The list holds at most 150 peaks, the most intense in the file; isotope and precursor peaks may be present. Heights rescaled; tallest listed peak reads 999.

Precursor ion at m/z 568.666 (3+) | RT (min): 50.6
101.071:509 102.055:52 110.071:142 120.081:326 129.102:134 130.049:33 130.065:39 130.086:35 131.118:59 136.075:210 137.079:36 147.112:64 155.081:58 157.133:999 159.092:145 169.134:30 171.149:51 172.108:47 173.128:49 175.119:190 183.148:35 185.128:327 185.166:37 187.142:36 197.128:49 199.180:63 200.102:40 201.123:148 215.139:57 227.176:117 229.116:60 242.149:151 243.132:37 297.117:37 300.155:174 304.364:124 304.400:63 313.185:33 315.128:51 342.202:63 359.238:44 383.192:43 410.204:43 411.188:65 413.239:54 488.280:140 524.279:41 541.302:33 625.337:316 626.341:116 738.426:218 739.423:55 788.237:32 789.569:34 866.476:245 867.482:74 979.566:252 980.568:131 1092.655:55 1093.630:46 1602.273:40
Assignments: 175.119 [y1], 359.238 [y3], 488.280 [y4], 625.337 [y5], 738.426 [y6], 866.476 [y7], 979.566 [y8], 1092.655 [y9], 185.128 [b2], 313.185 [b3], 157.133 [a2], 172.108 [internal QA-CO], 199.180 [internal LL-CO], 200.102 [internal QA], 201.123 [internal DL-CO], 215.139 [internal EL-CO], 227.176 [internal LL], 229.116 [internal DL], 242.149 [internal LQ], 243.132 [internal EL], 300.155 [internal ADL], 315.128 [internal QAD], 342.202 [internal DLL], 413.239 [internal ADLL], 101.071 [immonium Q], 102.055 [immonium E], 110.071 [immonium H], 626.341 [y5 M+1], 739.423 [y6 M+1], 867.482 [y7 M+1], 980.568 [y8 M+1]
Interpretation: ALQADLLLQLHELAR [secure, 99%]
Formula: C76H130N22O22
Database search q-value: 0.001
Precursor neutral mass: 1702.976 Da
Order not shown by the fragments: A1-L2, A4-L6, L13-A14

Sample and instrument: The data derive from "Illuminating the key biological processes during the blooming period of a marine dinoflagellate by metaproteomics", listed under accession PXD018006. The origin of the sample is Prorocentrum donghaiense. Conditions of this sample: material: cells (field phytoplankton); setting: coastal sea, dinoflagellate bloom area; extract: tryptic peptides, high-pH reversed-phase fraction. For digestion, trypsin was used. Acquisition details: instrument Q Exactive HF, fragmentation HCD.